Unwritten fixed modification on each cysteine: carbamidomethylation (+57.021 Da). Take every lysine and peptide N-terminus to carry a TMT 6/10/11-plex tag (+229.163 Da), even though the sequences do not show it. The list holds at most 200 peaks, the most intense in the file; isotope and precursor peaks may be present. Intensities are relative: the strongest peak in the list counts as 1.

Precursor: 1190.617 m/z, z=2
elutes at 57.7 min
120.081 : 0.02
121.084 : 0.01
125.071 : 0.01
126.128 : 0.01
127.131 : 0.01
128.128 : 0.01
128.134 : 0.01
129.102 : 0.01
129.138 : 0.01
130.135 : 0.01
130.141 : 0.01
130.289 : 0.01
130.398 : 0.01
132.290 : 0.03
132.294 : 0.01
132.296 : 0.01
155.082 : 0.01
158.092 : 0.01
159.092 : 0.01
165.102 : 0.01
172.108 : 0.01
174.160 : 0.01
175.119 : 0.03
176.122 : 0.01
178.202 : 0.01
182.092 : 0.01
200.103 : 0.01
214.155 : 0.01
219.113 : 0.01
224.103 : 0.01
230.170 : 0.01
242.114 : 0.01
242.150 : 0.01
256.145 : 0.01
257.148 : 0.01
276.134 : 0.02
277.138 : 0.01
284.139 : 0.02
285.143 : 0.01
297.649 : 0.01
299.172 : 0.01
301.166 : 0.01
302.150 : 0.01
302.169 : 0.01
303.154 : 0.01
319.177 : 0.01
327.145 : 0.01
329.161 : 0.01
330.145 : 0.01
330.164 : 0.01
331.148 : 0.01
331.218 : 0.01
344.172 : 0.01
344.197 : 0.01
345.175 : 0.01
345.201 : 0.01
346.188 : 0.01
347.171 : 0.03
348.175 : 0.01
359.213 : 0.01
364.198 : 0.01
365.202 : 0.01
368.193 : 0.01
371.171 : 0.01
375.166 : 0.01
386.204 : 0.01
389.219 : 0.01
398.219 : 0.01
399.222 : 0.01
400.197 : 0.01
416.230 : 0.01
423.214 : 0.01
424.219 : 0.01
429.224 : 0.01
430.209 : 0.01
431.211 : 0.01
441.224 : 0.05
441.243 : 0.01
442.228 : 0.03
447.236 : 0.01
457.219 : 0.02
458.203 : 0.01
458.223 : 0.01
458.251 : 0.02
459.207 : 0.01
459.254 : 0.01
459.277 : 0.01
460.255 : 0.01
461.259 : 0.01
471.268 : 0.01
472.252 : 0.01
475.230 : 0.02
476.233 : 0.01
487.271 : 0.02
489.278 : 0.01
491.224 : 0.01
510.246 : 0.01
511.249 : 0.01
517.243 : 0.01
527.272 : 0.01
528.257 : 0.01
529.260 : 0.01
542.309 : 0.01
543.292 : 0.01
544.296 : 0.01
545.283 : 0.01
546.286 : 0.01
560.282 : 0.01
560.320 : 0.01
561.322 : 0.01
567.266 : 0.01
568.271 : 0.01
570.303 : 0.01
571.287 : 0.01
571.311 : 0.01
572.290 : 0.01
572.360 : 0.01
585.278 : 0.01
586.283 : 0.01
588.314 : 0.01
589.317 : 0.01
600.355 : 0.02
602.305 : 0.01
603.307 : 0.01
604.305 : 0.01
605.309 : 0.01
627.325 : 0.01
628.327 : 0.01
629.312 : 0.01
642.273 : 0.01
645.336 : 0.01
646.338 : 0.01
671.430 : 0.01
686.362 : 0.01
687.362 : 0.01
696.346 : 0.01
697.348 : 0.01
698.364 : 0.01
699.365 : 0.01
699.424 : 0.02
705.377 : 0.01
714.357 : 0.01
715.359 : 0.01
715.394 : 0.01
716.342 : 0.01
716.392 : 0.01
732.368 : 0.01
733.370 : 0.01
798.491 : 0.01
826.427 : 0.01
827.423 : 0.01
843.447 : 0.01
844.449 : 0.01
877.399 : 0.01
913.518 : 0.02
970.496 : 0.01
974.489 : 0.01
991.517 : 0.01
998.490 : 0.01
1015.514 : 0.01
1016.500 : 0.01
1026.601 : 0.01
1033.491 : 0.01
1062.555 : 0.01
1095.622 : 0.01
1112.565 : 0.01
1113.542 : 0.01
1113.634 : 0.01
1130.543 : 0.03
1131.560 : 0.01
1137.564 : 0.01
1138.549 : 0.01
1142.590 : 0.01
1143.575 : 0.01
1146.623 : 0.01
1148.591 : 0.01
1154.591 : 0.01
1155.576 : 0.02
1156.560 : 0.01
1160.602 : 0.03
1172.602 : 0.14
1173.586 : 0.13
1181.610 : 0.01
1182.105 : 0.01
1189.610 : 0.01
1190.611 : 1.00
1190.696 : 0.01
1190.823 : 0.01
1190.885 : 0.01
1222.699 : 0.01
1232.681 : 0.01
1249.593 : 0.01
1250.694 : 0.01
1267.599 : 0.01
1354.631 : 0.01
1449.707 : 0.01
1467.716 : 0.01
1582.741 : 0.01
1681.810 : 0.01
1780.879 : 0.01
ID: EQIVVDLSHPGVSADDQVSR
Reliability: almost certain
Modifications: only the fixed ones
Molecular formula: C98[13C]4H167N28[15N]O36
Monoisotopic mass: 2379.2233 Da
Explained intensity: 53%
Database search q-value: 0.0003
Protein's organism: Mus musculus
Measured neutral mass: 2379.219 Da
Order not shown by the fragments: G11-V12, S13-D15, Q17-S19
Labelled peaks:
ion	m/z
reporter ion	126.128
reporter ion	127.131
reporter ion	128.128
reporter ion	128.134
reporter ion	129.138
reporter ion	130.135
reporter ion	130.141
y1-NH3	158.092
y1	175.119
y1 isotope	176.122
whole tag	230.170
a1	331.218
y3-NH3	344.197
b1	359.213
a2	459.277
y4-H2O	471.268
y4-NH3	472.252
b2	487.271
y4	489.278
y10 2+	517.243
a3	572.360
b3	600.355
y5	604.305
y5 isotope	605.309
a4	671.430
b4	699.424
b5	798.491
y8	877.399
b6	913.518
b7	1026.601
y10	1033.491
b8-H2O	1095.622
b8	1113.634
y11	1130.543
precursor-H2O 2+	1181.610
precursor-H2O 2+ isotope	1182.105
precursor 2+	1190.611
a9	1222.699
b9-H2O	1232.681
y12-H2O	1249.593
b9	1250.694
y12	1267.599
y13	1354.631
y14-H2O	1449.707
y14	1467.716
y15	1582.741
y16	1681.810
y17	1780.879

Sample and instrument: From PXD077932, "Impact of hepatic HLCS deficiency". Organism of origin: Mus musculus. The sample: run type: fraction series; material: liver; genotype: Hlcs floxed; time: 24 h fasted; tmt mix: eGFP-injected control and iCre-injected Hlcs liver knockout; fraction: 18. Enzyme used for proteolysis: trypsin. Mass spectrometer: Orbitrap Fusion Lumos. Fragmentation method: HCD.